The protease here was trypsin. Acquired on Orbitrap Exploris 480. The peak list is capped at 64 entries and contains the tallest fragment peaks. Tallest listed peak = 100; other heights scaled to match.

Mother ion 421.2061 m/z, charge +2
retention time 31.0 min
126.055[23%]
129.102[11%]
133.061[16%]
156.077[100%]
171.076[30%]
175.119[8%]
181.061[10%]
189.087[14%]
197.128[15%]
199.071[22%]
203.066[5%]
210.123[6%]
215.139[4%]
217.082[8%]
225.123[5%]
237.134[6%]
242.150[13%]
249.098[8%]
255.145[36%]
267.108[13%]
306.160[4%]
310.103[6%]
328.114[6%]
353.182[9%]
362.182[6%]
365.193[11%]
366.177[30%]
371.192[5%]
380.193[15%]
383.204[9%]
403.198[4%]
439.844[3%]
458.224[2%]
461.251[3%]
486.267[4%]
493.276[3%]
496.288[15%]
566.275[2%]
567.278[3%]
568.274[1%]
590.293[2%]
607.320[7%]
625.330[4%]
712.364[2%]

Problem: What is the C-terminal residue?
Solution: The residue is histidine (H).

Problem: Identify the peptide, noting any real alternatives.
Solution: ESELQVH
Certainty: very strong

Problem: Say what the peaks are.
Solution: 156.077 is y1+, 255.145 is y2+, 383.204 is y3+, 496.288 is y4+, 625.330 is y5+, 712.364 is y6+, 217.082 is b2+, 237.134 is y2-H2O+, 365.193 is y3-H2O+, 366.177 is y3-NH3+, 607.320 is y5-H2O+, 199.071 is b2-H2O+, 328.114 is b3-H2O+, 189.087 is a2+, 242.150 is int(LQ), 353.182 is int(ELQ-H2O), 371.192 is int(ELQ), 458.224 is int(SELQ)

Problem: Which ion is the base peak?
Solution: The signal at m/z 156.077 corresponds to y1+, namely the last residue (H), charge 1+.